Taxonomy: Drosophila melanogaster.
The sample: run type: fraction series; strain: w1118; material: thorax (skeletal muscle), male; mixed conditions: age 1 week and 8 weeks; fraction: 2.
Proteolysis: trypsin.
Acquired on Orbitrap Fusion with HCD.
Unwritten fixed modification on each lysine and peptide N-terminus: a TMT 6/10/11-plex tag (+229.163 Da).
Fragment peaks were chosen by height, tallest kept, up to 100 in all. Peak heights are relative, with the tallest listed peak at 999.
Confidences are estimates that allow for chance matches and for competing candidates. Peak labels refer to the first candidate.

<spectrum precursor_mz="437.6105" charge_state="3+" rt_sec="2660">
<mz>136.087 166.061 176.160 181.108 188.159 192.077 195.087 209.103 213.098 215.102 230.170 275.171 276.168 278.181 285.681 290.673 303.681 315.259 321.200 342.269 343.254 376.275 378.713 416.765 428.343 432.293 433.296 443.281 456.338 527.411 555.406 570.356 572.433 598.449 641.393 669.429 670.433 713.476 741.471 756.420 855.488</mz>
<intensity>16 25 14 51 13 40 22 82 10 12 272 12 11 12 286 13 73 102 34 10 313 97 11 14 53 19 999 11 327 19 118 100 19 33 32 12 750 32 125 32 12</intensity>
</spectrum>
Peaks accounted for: 376.275 -> y_1; 433.296 -> y_2; 570.356 -> y_3; 285.681 -> y_3^2+; 641.393 -> y_4; 321.200 -> y_4^2+; 756.420 -> y_5; 378.713 -> y_5^2+; 855.488 -> y_6; 343.254 -> b_1; 456.338 -> b_2; 555.406 -> b_3; 670.433 -> b_4; 741.471 -> b_5; 315.259 -> a_1; 428.343 -> a_2; 527.411 -> a_3; 713.476 -> a_5; 181.108 -> internal AH-CO; 195.087 -> internal HG; 209.103 -> internal AH; 215.102 -> internal VD; 230.170 -> whole tag
Best match: LIVDAHGK (high)
Molecular formula: C54[13C]8H105N13[15N]2O15 | Theoretical neutral mass: 1309.8124 Da | Precursor mass error: -2.1 ppm | Backbone bonds with an ion: 7 of 7 | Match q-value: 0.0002 | Source protein: T-complex protein 1 subunit eta (CCT7, Q9VHL2) | Location: 47-54 | Organism: Drosophila melanogaster | Order not shown by the fragments: none